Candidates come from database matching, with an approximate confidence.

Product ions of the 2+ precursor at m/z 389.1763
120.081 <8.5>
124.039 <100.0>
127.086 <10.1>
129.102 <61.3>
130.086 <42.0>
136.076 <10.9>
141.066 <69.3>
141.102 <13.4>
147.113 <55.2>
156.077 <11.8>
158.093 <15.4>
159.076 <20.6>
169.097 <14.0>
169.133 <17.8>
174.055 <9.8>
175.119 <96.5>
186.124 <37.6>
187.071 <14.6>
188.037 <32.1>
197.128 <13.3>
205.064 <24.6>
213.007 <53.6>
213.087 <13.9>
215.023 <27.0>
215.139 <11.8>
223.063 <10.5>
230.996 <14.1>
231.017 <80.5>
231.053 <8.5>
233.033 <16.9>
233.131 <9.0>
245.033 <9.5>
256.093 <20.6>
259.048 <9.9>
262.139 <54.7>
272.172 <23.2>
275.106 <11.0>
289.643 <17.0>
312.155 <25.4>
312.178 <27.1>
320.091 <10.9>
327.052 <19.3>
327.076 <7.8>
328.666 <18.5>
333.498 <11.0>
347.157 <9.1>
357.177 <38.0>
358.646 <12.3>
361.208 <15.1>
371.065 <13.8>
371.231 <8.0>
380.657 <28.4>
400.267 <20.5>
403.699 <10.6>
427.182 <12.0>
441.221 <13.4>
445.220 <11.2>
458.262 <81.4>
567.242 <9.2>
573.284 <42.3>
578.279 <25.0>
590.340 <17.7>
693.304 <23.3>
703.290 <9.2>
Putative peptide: GM(ox)DPVDK (firm)
PTMs: oxidation on M2 | Molecular formula: C31H52N8O13S | Error: +0.8 ppm | Explained intensity: 36% | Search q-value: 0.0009 | Protein match: Exportin-T (XPOT, O43592) | Order taken from the database: G1-M2
Interpreted peaks:
120.081 <8.5> [unknown]
124.039 <100.0> [unknown]
127.086 <10.1> [unknown]
129.102 <61.3> [y1-H2O]
130.086 <42.0> [y1-NH3]
136.076 <10.9> [unknown]
141.066 <69.3> [b2-CH4SO]
141.102 <13.4> [unknown]
147.113 <55.2> [y1]
156.077 <11.8> [unknown]
158.093 <15.4> [unknown]
159.076 <20.6> [unknown]
169.097 <14.0> [unknown]
169.133 <17.8> [unknown]
174.055 <9.8> [unknown]
175.119 <96.5> [unknown]
186.124 <37.6> [unknown]
187.071 <14.6> [unknown]
188.037 <32.1> [unknown]
197.128 <13.3> [unknown]
205.064 <24.6> [b2]
213.007 <53.6> [unknown]
213.087 <13.9> [unknown]
215.023 <27.0> [unknown]
215.139 <11.8> [unknown]
223.063 <10.5> [unknown]
230.996 <14.1> [unknown]
231.017 <80.5> [unknown]
231.053 <8.5> [unknown]
233.033 <16.9> [unknown]
233.131 <9.0> [unknown]
245.033 <9.5> [unknown]
256.093 <20.6> [b3-CH4SO]
259.048 <9.9> [unknown]
262.139 <54.7> [y2]
272.172 <23.2> [unknown]
275.106 <11.0> [unknown]
289.643 <17.0> [unknown]
312.155 <25.4> [int DPV]
312.178 <27.1> [unknown]
320.091 <10.9> [b3]
327.052 <19.3> [unknown]
327.076 <7.8> [unknown]
328.666 <18.5> [unknown]
333.498 <11.0> [unknown]
347.157 <9.1> [unknown]
357.177 <38.0> [prec-CH4SO^2]
358.646 <12.3> [unknown]
361.208 <15.1> [y3]
371.065 <13.8> [unknown]
371.231 <8.0> [unknown]
380.657 <28.4> [unknown]
400.267 <20.5> [unknown]
403.699 <10.6> [unknown]
427.182 <12.0> [int DPVD]
441.221 <13.4> [unknown]
445.220 <11.2> [unknown]
458.262 <81.4> [y4]
567.242 <9.2> [b6-CH4SO]
573.284 <42.3> [y5]
578.279 <25.0> [unknown]
590.340 <17.7> [unknown]
693.304 <23.3> [unknown]
703.290 <9.2> [y6-NH3]

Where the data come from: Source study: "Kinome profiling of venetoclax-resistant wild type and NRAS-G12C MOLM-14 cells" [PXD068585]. The sample was sourced from Homo sapiens. Sample details: strain: MOLM-14; material: cells; genotype: NRAS G12C; extract: multiplexed kinase inhibitor bead enrichment. Enzyme: trypsin. Instrument = Q Exactive HF; fragmentation = HCD.